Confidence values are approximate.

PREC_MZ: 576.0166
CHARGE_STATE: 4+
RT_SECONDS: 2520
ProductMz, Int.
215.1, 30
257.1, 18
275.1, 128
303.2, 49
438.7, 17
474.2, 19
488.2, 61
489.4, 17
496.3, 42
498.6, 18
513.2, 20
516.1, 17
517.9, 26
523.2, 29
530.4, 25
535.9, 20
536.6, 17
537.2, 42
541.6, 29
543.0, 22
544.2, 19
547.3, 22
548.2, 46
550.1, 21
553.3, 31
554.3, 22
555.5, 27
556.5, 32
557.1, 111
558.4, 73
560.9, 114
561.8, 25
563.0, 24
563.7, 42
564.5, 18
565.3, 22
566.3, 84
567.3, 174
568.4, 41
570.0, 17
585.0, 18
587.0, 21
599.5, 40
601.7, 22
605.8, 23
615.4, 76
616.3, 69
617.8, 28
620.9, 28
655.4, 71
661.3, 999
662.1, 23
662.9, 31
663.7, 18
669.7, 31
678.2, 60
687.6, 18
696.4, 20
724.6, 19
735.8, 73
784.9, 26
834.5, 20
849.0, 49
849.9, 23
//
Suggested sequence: (ac)-DYHFKVDNDENEHQLSLR
Confidence in the match: 80%
What each peak is:
y4	488.2
y4 13C	489.4
y14^3	566.3
y10^2	620.9
y16^3	661.3
y13^2	784.9
y14^2	849.0

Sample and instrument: Source species: Homo sapiens. The proteins had been digested by trypsin. Instrument: LTQ Orbitrap Velos, CID. Fragment tolerance: 0.5 m/z.